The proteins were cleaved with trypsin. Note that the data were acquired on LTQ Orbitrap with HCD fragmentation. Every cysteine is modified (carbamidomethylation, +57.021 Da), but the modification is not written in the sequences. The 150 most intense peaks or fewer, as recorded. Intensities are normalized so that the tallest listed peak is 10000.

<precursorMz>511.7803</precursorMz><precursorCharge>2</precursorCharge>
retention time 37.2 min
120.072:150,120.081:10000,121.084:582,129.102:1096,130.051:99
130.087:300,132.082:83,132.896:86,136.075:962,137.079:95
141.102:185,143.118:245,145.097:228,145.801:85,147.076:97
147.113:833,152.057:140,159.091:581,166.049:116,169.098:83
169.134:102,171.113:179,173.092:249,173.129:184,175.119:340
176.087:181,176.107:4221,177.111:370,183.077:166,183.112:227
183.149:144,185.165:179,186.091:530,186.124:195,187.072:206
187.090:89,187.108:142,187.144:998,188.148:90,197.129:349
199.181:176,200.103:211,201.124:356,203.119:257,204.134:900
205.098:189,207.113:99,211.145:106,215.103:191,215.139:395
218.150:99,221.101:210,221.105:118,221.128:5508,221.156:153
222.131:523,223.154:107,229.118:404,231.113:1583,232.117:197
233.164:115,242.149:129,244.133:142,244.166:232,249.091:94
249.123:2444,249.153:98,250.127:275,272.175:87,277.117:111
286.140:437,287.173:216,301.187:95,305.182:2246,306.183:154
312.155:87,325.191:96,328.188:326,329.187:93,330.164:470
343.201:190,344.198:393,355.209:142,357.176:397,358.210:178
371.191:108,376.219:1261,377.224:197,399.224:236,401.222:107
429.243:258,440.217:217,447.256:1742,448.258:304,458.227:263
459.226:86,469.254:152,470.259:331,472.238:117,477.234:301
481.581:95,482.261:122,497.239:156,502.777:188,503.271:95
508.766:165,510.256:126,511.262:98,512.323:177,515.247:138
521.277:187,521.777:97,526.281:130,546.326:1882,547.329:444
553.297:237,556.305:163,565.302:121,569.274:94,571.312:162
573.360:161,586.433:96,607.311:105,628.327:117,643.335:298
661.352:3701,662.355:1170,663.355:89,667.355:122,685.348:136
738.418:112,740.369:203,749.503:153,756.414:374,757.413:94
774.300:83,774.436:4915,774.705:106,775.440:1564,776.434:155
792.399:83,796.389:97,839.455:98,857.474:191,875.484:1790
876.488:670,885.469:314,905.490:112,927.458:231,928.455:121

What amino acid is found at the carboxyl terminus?
Lysine, written K.

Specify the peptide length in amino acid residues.
Its length is 10 residues.

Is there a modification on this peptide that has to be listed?
No modifications to list.

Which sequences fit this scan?
FTLDVGATAK - 95%; FTLDVAGTAK - 5%
The peaks leave doubt about the order of one residue pair.

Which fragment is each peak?
120.08 (immonium F), 121.08 (immonium F iso1), 129.10 (y1-H2O), 130.09 (y1-NH3), 145.10 (int(AT-CO)), 147.11 (y1), 173.09 (int(AT)), 187.11 (int(DV-CO)), 187.14 (int(TL-CO)), 188.15 (int(TL-CO) iso1), 197.13 (int(TL-H2O)), 201.12 (y2-NH3), 215.10 (int(DV)), 215.14 (int(TL)), 218.15 (y2), 221.13 (a2), 222.13 (a2 iso1), 229.12 (int(LD)), 231.11 (b2-H2O), 232.12 (b2-H2O iso1), 249.12 (b2), 250.13 (b2 iso1), 301.19 (y3-H2O), 312.16 (int(TLD-H2O)), 328.19 (int(LDV)), 330.16 (int(TLD)), 344.20 (b3-H2O), 429.24 (y5-H2O), 447.26 (y5), 448.26 (y5 iso1), 477.23 (b4), 502.78 (prec-H2O(2+)), 503.27 (prec-NH3(2+)), 546.33 (y6), 547.33 (y6 iso1), 643.34 (y7-H2O), 661.35 (y7), 662.36 (y7 iso1), 663.36 (y7 iso2), 774.44 (y8), 775.44 (y8 iso1), 857.47 (y9-H2O), 875.48 (y9), 876.49 (y9 iso1)

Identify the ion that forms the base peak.
m/z 120.081 corresponds to immonium F, i.e. the immonium ion of phenylalanine.

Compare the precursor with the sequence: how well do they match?
Expected m/z 511.7795; deviation +1.6 ppm.

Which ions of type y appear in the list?
y1, y2, y5, y6, y7, y8 and y9.